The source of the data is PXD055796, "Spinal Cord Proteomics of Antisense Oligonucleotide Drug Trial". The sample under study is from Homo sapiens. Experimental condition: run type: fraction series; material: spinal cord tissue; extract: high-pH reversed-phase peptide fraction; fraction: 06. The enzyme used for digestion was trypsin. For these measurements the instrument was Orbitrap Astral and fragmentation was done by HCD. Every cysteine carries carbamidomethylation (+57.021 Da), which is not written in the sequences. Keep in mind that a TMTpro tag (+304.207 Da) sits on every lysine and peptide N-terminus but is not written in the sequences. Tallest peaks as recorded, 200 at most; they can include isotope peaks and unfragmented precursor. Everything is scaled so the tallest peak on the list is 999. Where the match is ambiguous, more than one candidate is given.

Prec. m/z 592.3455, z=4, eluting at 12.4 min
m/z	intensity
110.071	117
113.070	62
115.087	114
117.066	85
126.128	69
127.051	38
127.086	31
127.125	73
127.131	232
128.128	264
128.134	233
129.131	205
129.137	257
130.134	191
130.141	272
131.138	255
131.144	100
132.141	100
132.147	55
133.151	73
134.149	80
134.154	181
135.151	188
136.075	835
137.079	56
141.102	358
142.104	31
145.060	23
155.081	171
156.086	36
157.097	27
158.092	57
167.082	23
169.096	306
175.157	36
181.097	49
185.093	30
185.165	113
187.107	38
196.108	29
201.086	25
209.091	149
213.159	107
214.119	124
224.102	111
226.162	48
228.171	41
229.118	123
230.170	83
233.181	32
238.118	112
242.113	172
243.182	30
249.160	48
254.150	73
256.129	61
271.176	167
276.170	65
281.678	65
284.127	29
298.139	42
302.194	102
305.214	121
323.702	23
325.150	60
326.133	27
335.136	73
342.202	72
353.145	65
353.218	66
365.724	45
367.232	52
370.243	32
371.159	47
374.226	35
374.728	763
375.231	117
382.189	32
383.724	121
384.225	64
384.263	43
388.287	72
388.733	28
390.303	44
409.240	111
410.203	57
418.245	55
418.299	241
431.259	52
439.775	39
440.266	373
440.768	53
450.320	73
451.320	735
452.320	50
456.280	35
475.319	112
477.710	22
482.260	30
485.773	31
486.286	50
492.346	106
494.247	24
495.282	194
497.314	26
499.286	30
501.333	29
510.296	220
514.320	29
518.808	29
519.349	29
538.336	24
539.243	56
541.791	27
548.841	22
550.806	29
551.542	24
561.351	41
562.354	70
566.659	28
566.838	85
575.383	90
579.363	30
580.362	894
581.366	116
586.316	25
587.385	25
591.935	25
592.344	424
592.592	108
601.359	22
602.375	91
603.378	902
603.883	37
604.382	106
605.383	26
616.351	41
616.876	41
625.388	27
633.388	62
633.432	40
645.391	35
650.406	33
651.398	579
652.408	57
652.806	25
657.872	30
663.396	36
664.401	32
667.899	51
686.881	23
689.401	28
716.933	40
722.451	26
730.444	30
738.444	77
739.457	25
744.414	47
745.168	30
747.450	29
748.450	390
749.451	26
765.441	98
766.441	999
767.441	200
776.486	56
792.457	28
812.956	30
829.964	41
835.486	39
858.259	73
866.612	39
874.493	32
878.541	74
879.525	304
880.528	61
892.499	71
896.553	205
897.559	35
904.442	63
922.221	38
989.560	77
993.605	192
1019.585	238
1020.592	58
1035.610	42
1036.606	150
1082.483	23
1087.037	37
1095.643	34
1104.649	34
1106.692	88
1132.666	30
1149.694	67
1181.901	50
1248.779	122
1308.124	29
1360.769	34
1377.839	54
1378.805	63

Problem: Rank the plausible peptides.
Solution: LGQYIR[+0.9840]LVEPGSPAEK
Assignment confidence: 0.90

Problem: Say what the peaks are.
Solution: 117.066 = internal-GS-CO, 126.128 = tag reporter, 127.051 = internal-GS-H2O, 127.086 = internal-PG-CO, 127.125 = tag reporter, 127.131 = tag reporter, 128.128 = tag reporter, 128.134 = tag reporter, 129.131 = tag reporter, 129.137 = tag reporter, 130.134 = tag reporter, 130.141 = tag reporter, 131.138 = tag reporter, 131.144 = tag reporter, 132.141 = tag reporter, 132.147 = tag reporter, 133.151 = tag reporter, 134.149 = tag reporter, 134.154 = tag reporter, 135.151 = tag reporter, 136.075 = imm. Y, 137.079 = imm. Y 13C, 141.102 = internal-PA-CO, 142.104 = internal-PA-CO 13C, 145.060 = internal-GS, 155.081 = internal-PG, 156.086 = internal-PG 13C, 157.097 = internal-SP-CO, 167.082 = internal-SP-H2O, 169.096 = internal-PA, 185.093 = internal-SP, 185.165 = internal-LV-CO, 201.086 = internal-AE, 213.159 = internal-LV, 224.102 = internal-PGS-H2O, 226.162 = y1++, 229.118 = internal-VE, 238.118 = internal-SPA-H2O, 242.113 = internal-PGS, 243.182 = internal-IR[+0.9840]-CO, 256.129 = internal-SPA, 271.176 = internal-IR[+0.9840], 281.678 = y2-H2O++, 298.139 = internal-PAE, 305.214 = cleaved tag, 342.202 = internal-LVE, 365.724 = y4-H2O++, 370.243 = internal-R[+0.9840]LV, 371.159 = internal-EPGS, 374.728 = y4++, 375.231 = y4++ 13C, 384.263 = internal-IR[+0.9840]L, 390.303 = a1, 409.240 = y5-H2O++, 410.203 = internal-PGSPA, 418.245 = y5++, 418.299 = b1, 451.320 = y1, 452.320 = y1 13C, 475.319 = b2, 495.282 = y7++, 499.286 = internal-R[+0.9840]LVE, 510.296 = b6-NH3++, 518.808 = b6++, 539.243 = internal-PGSPAE, 562.354 = y2-H2O, 566.838 = b7-NH3++, 575.383 = a3, 580.362 = y2, 581.366 = y2 13C, 592.344 = precursor++++, 592.592 = precursor++++ 13C, 603.378 = b3, 604.382 = b3 13C, 605.383 = b3 13C2, 633.388 = y3-H2O, 651.398 = y3, 689.401 = b9++, 730.444 = y4-H2O, 738.444 = a4, 748.450 = y4, 749.451 = y4 13C, 766.441 = b4, 767.441 = b4 13C, 792.457 = y12-NH3++, 835.486 = y5, 874.493 = y6-H2O, 879.525 = b5, 880.528 = b5 13C, 892.499 = y6, 989.560 = y7, 1019.585 = b6-NH3, 1020.592 = b6-NH3 13C, 1036.606 = b6, 1132.666 = b7-NH3, 1149.694 = b7, 1360.769 = b9-NH3

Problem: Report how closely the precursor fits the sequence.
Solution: m/z (calc) = 592.3448; error = +1.1 ppm.

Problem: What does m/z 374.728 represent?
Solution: Identity of m/z 374.728: y4++ - the last 4 residues (PAEK), charge 2+.

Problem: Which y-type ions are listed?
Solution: y1, y2, y3, y4, y5, y6 and y7.